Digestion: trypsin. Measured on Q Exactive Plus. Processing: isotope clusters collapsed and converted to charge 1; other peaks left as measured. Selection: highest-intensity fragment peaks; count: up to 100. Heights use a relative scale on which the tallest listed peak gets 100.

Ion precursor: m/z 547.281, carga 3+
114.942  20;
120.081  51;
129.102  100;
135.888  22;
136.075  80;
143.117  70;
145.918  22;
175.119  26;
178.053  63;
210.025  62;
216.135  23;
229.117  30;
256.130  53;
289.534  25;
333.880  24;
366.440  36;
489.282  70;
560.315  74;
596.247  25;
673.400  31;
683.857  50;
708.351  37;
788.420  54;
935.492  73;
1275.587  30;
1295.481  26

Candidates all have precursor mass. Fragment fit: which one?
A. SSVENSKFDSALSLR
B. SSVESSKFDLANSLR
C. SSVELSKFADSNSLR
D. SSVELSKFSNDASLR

(B)
Count the b and y ions that match: 2 for A, 7 for B, 3 for C and 2 for D.

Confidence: confident, 99%
Ions assigned: immonium F = 120.081; y1 = 175.119; internal-SK = 216.135; internal-VE = 229.117; b3-H2O = 256.130; y4 = 489.282; y5 = 560.315; y6 = 673.400; y12++ = 683.857; y7 = 788.420; y8 = 935.492